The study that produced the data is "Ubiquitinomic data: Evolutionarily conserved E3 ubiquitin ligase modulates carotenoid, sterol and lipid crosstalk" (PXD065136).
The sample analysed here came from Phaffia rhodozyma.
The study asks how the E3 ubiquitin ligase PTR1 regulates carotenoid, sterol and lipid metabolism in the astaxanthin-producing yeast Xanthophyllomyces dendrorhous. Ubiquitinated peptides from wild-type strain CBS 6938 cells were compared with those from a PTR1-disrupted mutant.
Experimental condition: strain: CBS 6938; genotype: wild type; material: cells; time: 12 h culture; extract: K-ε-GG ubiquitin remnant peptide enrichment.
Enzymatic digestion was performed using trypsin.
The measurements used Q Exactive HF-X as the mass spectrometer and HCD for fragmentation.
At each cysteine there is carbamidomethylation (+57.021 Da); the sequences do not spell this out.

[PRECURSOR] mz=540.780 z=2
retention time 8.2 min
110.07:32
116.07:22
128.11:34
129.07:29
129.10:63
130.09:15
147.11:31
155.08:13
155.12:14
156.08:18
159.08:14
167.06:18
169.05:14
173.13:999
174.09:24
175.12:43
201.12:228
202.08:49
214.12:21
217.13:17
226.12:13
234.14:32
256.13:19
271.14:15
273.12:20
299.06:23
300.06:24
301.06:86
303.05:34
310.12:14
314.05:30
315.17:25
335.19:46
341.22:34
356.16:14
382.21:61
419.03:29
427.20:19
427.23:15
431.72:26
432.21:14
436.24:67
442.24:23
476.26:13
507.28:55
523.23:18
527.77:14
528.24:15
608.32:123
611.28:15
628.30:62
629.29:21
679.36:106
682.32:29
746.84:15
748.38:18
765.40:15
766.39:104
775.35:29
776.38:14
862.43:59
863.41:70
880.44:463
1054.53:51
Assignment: TVNSATATTSK (0.99)
Modified residues: none; Formula: C43H77N13O19; Calculated monoisotopic mass: 1079.5459 Da; Matched intensity: 72%; Bond coverage: 9 of 10; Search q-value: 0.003; Source protein: Glucose repressible protein 2 (grg2, Q9C1U5); Residues: 18-28; Species: Phaffia rhodozyma; Observed mass: 1079.545 Da; Termini: one end was not made by the enzyme
Explained peaks: 129.10: y1-H2O+; 130.09: y1-NH3+; 147.11: y1+; 159.08: int. SA; 173.13: a2+; 174.09: int. NS-CO; 201.12: b2+; 202.08: int. NS; 214.12: int. VN; 234.14: y2+; 273.12: int. NSA; 315.17: b3+; 335.19: y3+; 431.72: y9-H2O++; 432.21: y9-NH3++; 436.24: y4+; 507.28: y5+; 608.32: y6+; 679.36: y7+; 748.38: y8-H2O+; 766.39: y8+; 862.43: y9-H2O+; 863.41: y9-NH3+; 880.44: y9+